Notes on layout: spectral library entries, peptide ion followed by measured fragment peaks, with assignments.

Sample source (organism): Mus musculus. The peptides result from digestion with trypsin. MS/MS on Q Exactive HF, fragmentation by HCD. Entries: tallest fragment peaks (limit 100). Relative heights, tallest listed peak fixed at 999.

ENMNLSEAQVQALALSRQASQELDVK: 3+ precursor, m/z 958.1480
101.07[46] [Imm-Q], 102.06[78] [a1], 104.05[83] [Imm-M], 110.07[98], 120.08[112], 126.23[42], 126.28[33], 129.10[126] [y1-H2O],
130.09[90] [y1-NH3], 136.08[89], 147.11[153] [y1], 150.54[32], 169.13[37], 171.11[40], 173.13[72] [internal-LS-CO], 199.07[39],
200.14[61] [internal-NL-CO], 201.12[56] [internal-LS], 213.51[38], 216.07[54], 216.09[999] [a2], 226.08[177] [b2-H2O], 227.18[43], 228.13[63] [internal-NL],
244.09[352] [b2], 244.17[36], 246.09[191] [internal-NM], 246.18[248] [y2], 261.16[46], 281.12[98], 301.30[77], 301.34[196],
312.15[48], 337.19[38], 344.92[35], 357.12[150] [b3-H2O], 361.21[65] [y3], 375.13[91] [b3], 406.13[45], 426.14[69],
427.14[52], 462.21[46], 471.17[130] [b4-H2O], 472.16[126], 474.29[50] [y4], 489.18[99] [b4], 557.24[40], 574.27[47] [a5],
584.25[223] [b5-H2O], 585.24[68] [b5-NH3], 602.26[123] [b5], 654.26[53], 743.36[42], 751.90[39], 814.94[60] [y15++], 821.74[39],
872.13[41], 878.98[136] [y16++], 901.45[48], 928.51[136] [y17++], 929.02[174] [y17++ isotope], 935.96[56], 940.47[76], 947.14[60],
948.96[82], 992.54[147] [y18++], 1013.48[61], 1028.07[488] [y19++], 1063.52[65], 1092.59[327] [y20++], 1119.51[48], 1127.59[114] [y21-NH3++],
1128.56[97], 1136.11[918] [y21++], 1137.58[170], 1141.57[59], 1192.66[211] [y22++], 1193.14[288], 1241.66[125], 1249.66[242] [y23++],
1315.18[74] [y24++], 1377.67[74], 2836.63[49]
Certainty: 90%

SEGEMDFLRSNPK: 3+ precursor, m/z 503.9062
101.07[63], 102.06[73] [Imm-E], 104.05[362] [Imm-M], 110.07[48], 115.09[145], 125.11[110], 126.05[111], 129.10[258] [y1-H2O],
130.09[176] [y1-NH3], 136.08[197], 141.07[49], 142.12[322], 147.11[294] [y1], 152.11[171], 154.05[158], 157.10[65],
159.08[68], 169.13[148], 171.08[143], 185.16[95], 187.07[96], 187.14[809], 189.09[453] [a2], 197.13[167],
198.12[63], 200.14[81], 205.10[99], 215.14[482], 216.10[50], 216.14[70], 216.63[215], 216.67[42],
217.08[192] [b2], 226.12[139], 226.16[58] [y2-H2O], 228.13[70], 233.10[83], 234.14[214], 244.17[155] [y2], 245.13[43],
260.20[171], 301.32[114], 311.17[53], 328.17[149], 329.18[72], 333.21[99], 339.17[38], 340.16[56],
341.22[48], 396.72[41], 402.24[81], 403.24[115], 410.24[43], 431.25[94] [y7++], 434.26[131], 442.21[108],
446.26[73], 453.25[52], 460.22[109], 472.76[43], 488.76[83] [y8++], 493.26[41], 498.27[55], 498.61[56],
516.26[68], 529.30[49], 531.29[100], 541.28[73], 548.30[409], 554.29[125] [y9++], 559.29[57], 564.24[51],
585.85[51], 601.34[38] [y5], 625.83[51], 638.34[40], 642.87[113], 647.31[293] [y11++], 661.39[620], 698.38[114],
706.90[57], 707.40[59], 774.42[41], 776.39[38], 792.43[999], 794.42[123], 798.41[49], 831.43[49],
861.50[51] [y7], 875.46[62], 893.48[479], 903.47[102], 904.46[50], 911.49[38], 944.51[73], 976.52[66] [y8],
1025.53[64], 1050.47[118], 1057.60[78], 1107.57[39] [y9]
Certainty: 99%